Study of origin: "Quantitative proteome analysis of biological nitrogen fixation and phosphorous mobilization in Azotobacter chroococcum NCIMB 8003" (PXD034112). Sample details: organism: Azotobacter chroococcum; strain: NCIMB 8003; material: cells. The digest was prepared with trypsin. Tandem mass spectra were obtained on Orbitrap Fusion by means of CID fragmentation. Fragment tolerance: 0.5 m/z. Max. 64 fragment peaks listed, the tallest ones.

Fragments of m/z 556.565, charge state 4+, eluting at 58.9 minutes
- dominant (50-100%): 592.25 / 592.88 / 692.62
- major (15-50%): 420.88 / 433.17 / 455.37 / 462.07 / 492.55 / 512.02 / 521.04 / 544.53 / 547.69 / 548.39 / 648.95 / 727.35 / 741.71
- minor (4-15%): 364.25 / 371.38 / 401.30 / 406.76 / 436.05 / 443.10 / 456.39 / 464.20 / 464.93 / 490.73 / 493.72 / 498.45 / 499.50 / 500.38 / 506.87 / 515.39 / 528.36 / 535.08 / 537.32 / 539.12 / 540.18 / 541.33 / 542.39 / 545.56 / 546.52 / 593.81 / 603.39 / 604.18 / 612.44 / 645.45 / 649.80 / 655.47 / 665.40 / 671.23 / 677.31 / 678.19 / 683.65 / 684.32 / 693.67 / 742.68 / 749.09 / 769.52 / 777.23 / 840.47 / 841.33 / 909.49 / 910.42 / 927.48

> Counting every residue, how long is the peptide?
Peptide length = 19 residues.

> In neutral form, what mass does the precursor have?
Subtract 1.00728 from the m/z and multiply the result by 4: 2222.231 Da.

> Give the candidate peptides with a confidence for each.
{"VIRNDELSIAEIEALRPER": 0.99}

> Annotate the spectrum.
401.30 [y3+]; 420.88 [b7++]; 433.17 [y11+++]; 464.20 [b8++]; 492.55 [y8++]; 512.02 [b9-H2O++]; 521.04 [b9++]; 592.25 [y10++]; 648.95 [y11++]; 671.23 [y17+++]; 692.62 [y12++]; 727.35 [b6+]; 749.09 [y13++]; 840.47 [b7+]; 841.33 [b7+ iso1]; 909.49 [b8-H2O+]; 927.48 [b8+]

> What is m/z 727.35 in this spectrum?
The annotation at m/z 727.35 is b6+, which stands for the first 6 residues (VIRNDE), charge 1+.

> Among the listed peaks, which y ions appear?
y3, y8, y10, y11, y12, y13 and y17.